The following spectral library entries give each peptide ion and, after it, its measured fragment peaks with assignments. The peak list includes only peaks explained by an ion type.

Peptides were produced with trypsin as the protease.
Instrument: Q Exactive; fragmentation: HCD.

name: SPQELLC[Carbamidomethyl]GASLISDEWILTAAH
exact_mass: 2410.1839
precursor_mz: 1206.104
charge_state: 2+
mzs: [185.092, 209.103, 226.119, 227.113, 258.109, 289.097, 295.140, 298.152, 313.150, 332.109, 355.161, 371.192, 399.199, 414.199, 424.182, 442.194, 468.246, 512.284, 518.188, 527.283, 537.267, 555.278, 581.331, 625.369, 640.368, 650.352, 668.361, 1142.549]
intensities: [202, 99, 590, 372, 239, 108, 253, 281, 230, 103, 711, 191, 399, 120, 163, 1000, 388, 430, 115, 330, 205, 603, 117, 135, 111, 170, 230, 145]
label: ["b(2)+", "y(2)-H2O+", "int PQ", "y(2)+", "int QE", "int C[Carbamidomethyl]GA", "b(3)-H2O+", "y(3)+", "b(3)+", "int SDE", "int PQE", "int QEL", "y(4)+", "a(4)+", "b(4)-H2O+", "b(4)+", "int PQEL", "y(5)+", "int SDEW", "a(5)+", "b(5)-H2O+", "b(5)+", "int PQELL", "y(6)+", "a(6)+", "b(6)-H2O+", "b(6)+", "y(10)+"]
Estimated confidence: near certain, 99%

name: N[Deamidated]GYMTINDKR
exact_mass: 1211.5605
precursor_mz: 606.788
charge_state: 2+
mzs: [84.081, 86.097, 87.056, 104.053, 136.076, 173.056, 175.119, 233.095, 303.214, 308.124, 336.119, 373.712, 439.231, 532.284, 645.368, 746.416, 877.456]
intensities: [207, 106, 26, 103, 1000, 33, 153, 24, 303, 66, 112, 28, 32, 55, 66, 136, 66]
label: ["K-NH3 immonium", "L/I immonium", "N immonium", "M immonium", "Y immonium", "b(2)+", "y(1)+", "int MT", "y(2)+", "a(3)+", "b(3)+", "y(6)++", "y(7)++", "y(4)+", "y(5)+", "y(6)+", "y(7)+"]
Estimated confidence: near certain, 98%

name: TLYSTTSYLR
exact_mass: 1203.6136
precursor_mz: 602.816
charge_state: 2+
mzs: [86.097, 136.076, 158.092, 175.119, 187.144, 215.139, 223.108, 249.160, 251.103, 271.176, 277.155, 288.203, 451.267, 538.299, 639.346, 740.394, 827.426, 972.478, 990.490]
intensities: [83, 401, 11, 74, 1000, 255, 35, 20, 38, 14, 11, 13, 14, 30, 42, 60, 138, 12, 134]
label: ["L/I immonium", "Y immonium", "y(1)-NH3+", "y(1)+", "a(2)+", "b(2)+", "int YS-CO", "int LY-CO", "int YS", "y(2)-NH3+", "int LY", "y(2)+", "y(3)+", "y(4)+", "y(5)+", "y(6)+", "y(7)+", "y(8)-H2O+", "y(8)+"]
Estimated confidence: near certain, 99%

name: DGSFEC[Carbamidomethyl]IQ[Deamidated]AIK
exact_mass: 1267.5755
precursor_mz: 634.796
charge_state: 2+
mzs: [88.040, 102.055, 120.081, 129.102, 130.086, 133.043, 145.061, 147.113, 173.056, 207.113, 232.093, 235.108, 242.077, 246.127, 249.123, 260.088, 260.197, 272.070, 274.121, 277.118, 290.080, 314.171, 331.234, 385.154, 403.164, 437.149, 442.267, 460.276, 474.202, 573.361, 733.391, 844.422, 862.434, 1009.502]
intensities: [93, 42, 1000, 282, 239, 69, 146, 436, 335, 316, 128, 75, 226, 77, 123, 265, 133, 50, 82, 94, 69, 75, 183, 58, 106, 44, 44, 122, 113, 70, 196, 46, 175, 47]
label: ["a(1)+", "E immonium", "F immonium", "y(1)-H2O+", "y(1)-NH3+", "C(cam) immonium", "a(2)+", "y(1)+", "b(2)+", "int SF-CO", "a(3)+", "int SF", "b(3)-H2O+", "int C[Carbamidomethyl]I-CO", "int FE-CO", "b(3)+", "y(2)+", "int EC[Carbamidomethyl]-H2O", "int C[Carbamidomethyl]I", "int FE", "int EC[Carbamidomethyl]", "int IQ[Deamidated]A", "y(3)+", "int EC[Carbamidomethyl]I-H2O", "int EC[Carbamidomethyl]I", "int FEC[Carbamidomethyl]", "y(4)-H2O+", "y(4)+", "int C[Carbamidomethyl]IQ[Deamidated]A", "y(5)+", "y(6)+", "y(7)-H2O+", "y(7)+", "y(8)+"]
Estimated confidence: near certain, 99%

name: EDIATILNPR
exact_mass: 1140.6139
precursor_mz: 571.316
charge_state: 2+
mzs: [84.045, 86.097, 87.056, 102.055, 155.082, 157.134, 173.092, 175.119, 185.129, 187.144, 201.123, 215.139, 217.082, 227.066, 229.118, 245.077, 255.145, 272.172, 340.150, 358.161, 369.188, 383.732, 386.215, 499.299, 612.383, 713.430, 784.467]
intensities: [113, 1000, 37, 112, 41, 37, 65, 74, 35, 60, 65, 41, 81, 196, 42, 400, 132, 158, 95, 65, 44, 35, 95, 213, 117, 180, 146]
label: ["E-H2O immonium", "L/I immonium", "N immonium", "a(1)+", "int AT-H2O", "int IA-CO", "int AT", "y(1)+", "int IA", "int TI-CO", "int DI-CO", "int TI", "a(2)+", "b(2)-H2O+", "int DI", "b(2)+", "y(2)-NH3+", "y(2)+", "b(3)-H2O+", "b(3)+", "y(3)-NH3+", "y(7)-H2O++", "y(3)+", "y(4)+", "y(5)+", "y(6)+", "y(7)+"]
Estimated confidence: near certain, 99%

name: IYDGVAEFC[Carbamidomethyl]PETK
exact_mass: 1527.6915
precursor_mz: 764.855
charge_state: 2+
mzs: [120.081, 129.102, 130.086, 133.043, 136.076, 147.113, 201.087, 227.103, 230.150, 248.161, 249.160, 272.124, 277.155, 279.098, 328.150, 336.119, 474.256, 634.286, 781.355, 981.435]
intensities: [216, 536, 122, 163, 1000, 203, 94, 115, 104, 336, 561, 206, 135, 104, 90, 155, 485, 116, 80, 158]
label: ["F immonium", "y(1)-H2O+", "y(1)-NH3+", "C(cam) immonium", "Y immonium", "y(1)+", "int AE", "int PE", "y(2)-H2O+", "y(2)+", "a(2)+", "int DGV", "b(2)+", "int YD", "int PET", "int YDG", "y(4)+", "y(5)+", "y(6)+", "y(8)+"]
Estimated confidence: near certain, 99%